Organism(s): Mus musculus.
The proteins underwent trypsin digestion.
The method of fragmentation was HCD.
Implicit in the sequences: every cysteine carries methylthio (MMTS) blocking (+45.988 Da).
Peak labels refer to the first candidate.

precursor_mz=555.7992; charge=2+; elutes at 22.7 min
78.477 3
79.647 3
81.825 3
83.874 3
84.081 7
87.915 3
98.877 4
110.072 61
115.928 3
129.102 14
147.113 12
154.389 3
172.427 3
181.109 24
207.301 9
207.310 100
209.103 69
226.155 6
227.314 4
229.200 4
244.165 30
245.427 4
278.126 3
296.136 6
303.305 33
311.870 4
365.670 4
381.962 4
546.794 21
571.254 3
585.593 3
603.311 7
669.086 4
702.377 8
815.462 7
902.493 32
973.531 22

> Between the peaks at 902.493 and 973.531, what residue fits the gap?
Peak-to-peak difference 71.038; matches alanine (A), residue mass 71.037.

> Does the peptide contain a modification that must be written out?
No modifications to list.

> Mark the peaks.
y1 147.113, y2 244.165, y6 603.311, y7 702.377, y8 815.462, y9 902.493, y10 973.531, b2 209.103, b3 296.136, y1-H2O 129.102, y2-H2O 226.155, b3-H2O 278.126, a2 181.109, precursor-H2O^2 546.794, imm. K-NH3 84.081, imm. H 110.072

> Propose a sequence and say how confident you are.
  HASLVGQSSPK (confidence 0.99)

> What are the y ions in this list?
y1, y2, y6, y7, y8, y9 and y10.

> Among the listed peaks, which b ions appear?
b2 and b3.